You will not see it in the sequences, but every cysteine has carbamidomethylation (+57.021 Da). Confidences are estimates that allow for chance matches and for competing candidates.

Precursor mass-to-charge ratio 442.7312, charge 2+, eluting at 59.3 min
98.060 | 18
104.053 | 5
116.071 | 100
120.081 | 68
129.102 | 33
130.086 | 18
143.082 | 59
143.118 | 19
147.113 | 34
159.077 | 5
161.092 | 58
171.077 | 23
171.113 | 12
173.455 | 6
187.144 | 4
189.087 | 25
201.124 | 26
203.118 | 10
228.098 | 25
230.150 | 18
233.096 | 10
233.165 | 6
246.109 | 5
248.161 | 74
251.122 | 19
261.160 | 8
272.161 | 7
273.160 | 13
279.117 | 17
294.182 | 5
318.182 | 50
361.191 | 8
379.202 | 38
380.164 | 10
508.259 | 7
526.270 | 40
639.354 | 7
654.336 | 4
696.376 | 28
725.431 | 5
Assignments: 104.05 imm. M; 120.08 imm. F; 129.10 y1-H2O+; 130.09 y1-NH3+; 143.12 internal GI-CO; 147.11 y1+; 159.08 internal TG; 161.09 a2+; 171.08 b2-H2O+; 171.11 internal GI; 189.09 b2+; 228.10 b3-H2O+; 230.15 y2-H2O+; 233.10 internal MT; 233.17 internal IF-CO; 246.11 b3+; 248.16 y2+; 251.12 internal FM-CO; 261.16 internal IF; 272.16 internal TGI; 279.12 internal FM; 318.18 internal GIF; 361.19 y3-H2O+; 379.20 y3+; 380.16 internal FMT; 508.26 y4-H2O+; 526.27 y4+; 639.35 y5+; 696.38 y6+
Suggested sequence: STGIFMTK
Confidence in the match: 0.99
Mods: none
Molecular formula: C39H65N9O12S
Precursor error: +0.6 ppm
Share of listed intensity explained: 73%
Backbone bonds with an ion: 6 of 7
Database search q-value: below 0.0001
Source protein: Autotransporter beta-domain protein (HMPREF0397_1283, D5RDJ8)
Species: Fusobacterium nucleatum
Observed mass: 883.448 Da

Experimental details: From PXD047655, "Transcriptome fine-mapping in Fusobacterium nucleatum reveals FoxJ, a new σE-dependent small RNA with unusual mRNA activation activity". The biological source of the sample is Fusobacterium nucleatum subsp. nucleatum ATCC 23726. The sample: strain: ATCC 23726; material: cells; genome: NZ_CP028109.1. Digestion was done with trypsin. Spectra from Orbitrap Fusion, fragmentation method HCD.